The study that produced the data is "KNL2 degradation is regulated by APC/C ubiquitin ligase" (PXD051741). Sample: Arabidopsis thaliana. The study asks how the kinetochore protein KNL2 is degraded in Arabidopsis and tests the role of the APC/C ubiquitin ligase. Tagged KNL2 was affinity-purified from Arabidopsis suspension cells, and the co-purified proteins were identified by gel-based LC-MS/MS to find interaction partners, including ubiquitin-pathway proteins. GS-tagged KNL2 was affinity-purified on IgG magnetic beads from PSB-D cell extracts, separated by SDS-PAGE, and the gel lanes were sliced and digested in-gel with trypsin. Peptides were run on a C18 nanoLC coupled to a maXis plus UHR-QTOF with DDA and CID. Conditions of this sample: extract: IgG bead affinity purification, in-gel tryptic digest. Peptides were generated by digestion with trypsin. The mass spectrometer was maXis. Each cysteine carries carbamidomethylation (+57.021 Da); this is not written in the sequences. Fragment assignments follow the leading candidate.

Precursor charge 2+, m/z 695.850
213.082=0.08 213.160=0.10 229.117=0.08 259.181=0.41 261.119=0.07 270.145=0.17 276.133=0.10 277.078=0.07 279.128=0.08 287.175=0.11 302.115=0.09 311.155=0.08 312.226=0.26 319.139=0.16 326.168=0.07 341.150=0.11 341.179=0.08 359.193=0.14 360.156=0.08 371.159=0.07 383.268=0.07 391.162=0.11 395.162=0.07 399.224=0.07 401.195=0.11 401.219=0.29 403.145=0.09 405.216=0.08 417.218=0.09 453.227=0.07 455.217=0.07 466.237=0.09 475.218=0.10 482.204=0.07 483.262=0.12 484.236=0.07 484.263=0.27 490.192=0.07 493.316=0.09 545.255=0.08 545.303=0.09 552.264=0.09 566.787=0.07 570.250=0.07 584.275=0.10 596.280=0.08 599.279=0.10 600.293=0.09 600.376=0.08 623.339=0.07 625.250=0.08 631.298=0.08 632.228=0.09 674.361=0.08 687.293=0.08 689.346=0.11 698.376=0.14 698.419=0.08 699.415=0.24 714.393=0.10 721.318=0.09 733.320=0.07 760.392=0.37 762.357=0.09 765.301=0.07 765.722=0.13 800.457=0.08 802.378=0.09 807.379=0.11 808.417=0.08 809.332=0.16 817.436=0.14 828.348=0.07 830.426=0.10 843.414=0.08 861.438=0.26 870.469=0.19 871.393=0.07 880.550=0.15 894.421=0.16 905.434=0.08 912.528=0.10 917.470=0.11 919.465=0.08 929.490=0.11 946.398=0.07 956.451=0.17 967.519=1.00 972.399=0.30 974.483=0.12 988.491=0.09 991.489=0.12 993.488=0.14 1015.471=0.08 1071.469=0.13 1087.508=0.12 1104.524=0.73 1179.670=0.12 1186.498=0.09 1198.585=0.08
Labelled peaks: 760.392 [y8], 861.438 [y9], 1104.524 [y11], 287.175 [b2], 401.219 [b3], 1087.508 [y11-NH3], 259.181 [a2]
Call: [Delta:H(2)C(2)]-LFNETSEALGGAR (0.35)
Neutral mass: 1389.685 Da